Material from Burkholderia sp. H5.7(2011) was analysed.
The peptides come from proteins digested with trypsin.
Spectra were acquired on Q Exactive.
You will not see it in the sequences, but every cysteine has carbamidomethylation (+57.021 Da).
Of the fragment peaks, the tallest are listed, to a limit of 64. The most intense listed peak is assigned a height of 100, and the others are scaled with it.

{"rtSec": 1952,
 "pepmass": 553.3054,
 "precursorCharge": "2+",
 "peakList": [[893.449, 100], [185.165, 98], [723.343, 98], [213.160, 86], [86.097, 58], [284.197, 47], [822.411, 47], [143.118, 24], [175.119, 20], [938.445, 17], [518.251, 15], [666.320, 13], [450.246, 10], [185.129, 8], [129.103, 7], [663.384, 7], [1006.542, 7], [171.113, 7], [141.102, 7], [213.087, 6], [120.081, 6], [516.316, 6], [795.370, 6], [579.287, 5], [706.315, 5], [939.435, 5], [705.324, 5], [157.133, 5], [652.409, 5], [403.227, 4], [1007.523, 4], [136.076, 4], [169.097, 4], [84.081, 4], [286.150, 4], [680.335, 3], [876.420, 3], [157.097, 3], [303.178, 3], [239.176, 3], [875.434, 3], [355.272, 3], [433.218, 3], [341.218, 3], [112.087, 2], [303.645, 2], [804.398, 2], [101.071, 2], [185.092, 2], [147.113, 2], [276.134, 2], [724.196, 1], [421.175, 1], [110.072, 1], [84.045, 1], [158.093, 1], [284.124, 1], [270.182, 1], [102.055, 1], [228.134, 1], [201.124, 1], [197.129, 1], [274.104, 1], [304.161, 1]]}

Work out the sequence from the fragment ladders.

The neutral mass of the precursor (m/z 553.3054, 2+) is 1104.596 Da.

The y ions, taken from the C-terminus, build up from water plus a proton (19.018):
y1 175.119: +156.101 = R
y2 303.178: +128.059 = Q
y3 450.246: +147.068 = F
y4 579.287: +129.041 = E
y5 666.320: +87.033 = S
y6 723.343: +57.023 = G
y7 822.411: +99.068 = V
y8 893.449: +71.038 = A
y9 1006.542: +113.093 = L/I
From the final y ion to the whole peptide (MH+): 99.06 = V

b series read N-terminus first; origin at a proton (1.007):
b2 213.160: +212.153 = maybe L/I + V; order not shown
b3 284.197: +71.037 = A

The assignment is VLAVGSEFQR, and calculation gives its mass as 1104.593 Da. Caveat: nothing in these steps tells L from I.

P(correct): 99%
Fragment matches: 893.45 is y8+; 185.17 is a2+; 723.34 is y6+; 213.16 is b2+; 86.10 is Imm-L/I; 284.20 is b3+; 822.41 is y7+; 143.12 is internal AV-CO; 175.12 is y1+; 666.32 is y5+; 450.25 is y3+; 185.13 is internal LA; 129.10 is internal VG-CO; 1006.54 is y9+; 171.11 is internal AV; 120.08 is Imm-F; 579.29 is y4+; 706.32 is y6-NH3+; 157.13 is internal LA-CO; 286.15 is y2-NH3+; 876.42 is y8-NH3+; 157.10 is internal VG; 303.18 is y2+; 875.43 is y8-H2O+; 433.22 is y3-NH3+; 341.22 is internal LAVG; 112.09 is Imm-R-NH3; 804.40 is y7-H2O+; 101.07 is Imm-Q; 276.13 is internal FQ; 421.18 is internal GSEF; 84.05 is Imm-E-H2O; 158.09 is y1-NH3+; 102.06 is Imm-E; 228.13 is internal AVG; 274.10 is internal GSE